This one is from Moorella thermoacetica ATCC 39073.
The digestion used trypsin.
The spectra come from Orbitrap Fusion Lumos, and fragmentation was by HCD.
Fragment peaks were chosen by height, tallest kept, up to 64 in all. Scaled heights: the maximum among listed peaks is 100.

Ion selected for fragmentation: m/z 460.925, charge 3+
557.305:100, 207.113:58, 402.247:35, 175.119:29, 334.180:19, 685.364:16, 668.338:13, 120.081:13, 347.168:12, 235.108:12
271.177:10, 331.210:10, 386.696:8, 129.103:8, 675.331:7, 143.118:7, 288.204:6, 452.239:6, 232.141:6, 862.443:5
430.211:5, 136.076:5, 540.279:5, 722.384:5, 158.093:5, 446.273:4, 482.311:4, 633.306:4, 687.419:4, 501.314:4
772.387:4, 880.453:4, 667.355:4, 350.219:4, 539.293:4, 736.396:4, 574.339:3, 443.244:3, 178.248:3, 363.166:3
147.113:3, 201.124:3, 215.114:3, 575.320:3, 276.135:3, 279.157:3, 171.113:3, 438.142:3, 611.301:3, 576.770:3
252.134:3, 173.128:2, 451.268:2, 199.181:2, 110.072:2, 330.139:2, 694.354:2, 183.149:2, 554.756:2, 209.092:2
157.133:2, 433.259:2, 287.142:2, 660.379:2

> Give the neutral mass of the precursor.
1379.753 Da, i.e. (m/z − 1.00728) × 3.

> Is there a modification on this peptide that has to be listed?
Yes (deamidation on N6).

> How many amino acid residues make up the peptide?
14 residues in total.

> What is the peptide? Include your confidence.
LVHTLN(deam)GSGVAVGR
Conf.: 90%

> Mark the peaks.
mz,ion
175.119,y1
232.141,y2
331.210,y3
402.247,y4
501.314,y5
350.219,b3
451.268,b4
736.396,b7
880.453,b9
575.320,b12^2
158.093,y1-NH3
215.114,y2-NH3
685.364,y8-NH3
433.259,b4-H2O
862.443,b9-H2O
110.072,H immonium

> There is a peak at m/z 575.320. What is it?
m/z: 575.320 | Ion: b12^2 | Description: the first 12 residues (LVHTLNGSGVAV), charge 2+

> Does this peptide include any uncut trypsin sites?
No.

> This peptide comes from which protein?
Serine--tRNA ligase (serS, Q2RMH8), residues 377 to 390; the same sequence is also encoded elsewhere (other genes: 1).

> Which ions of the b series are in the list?
b3, b4, b7, b9 and b12.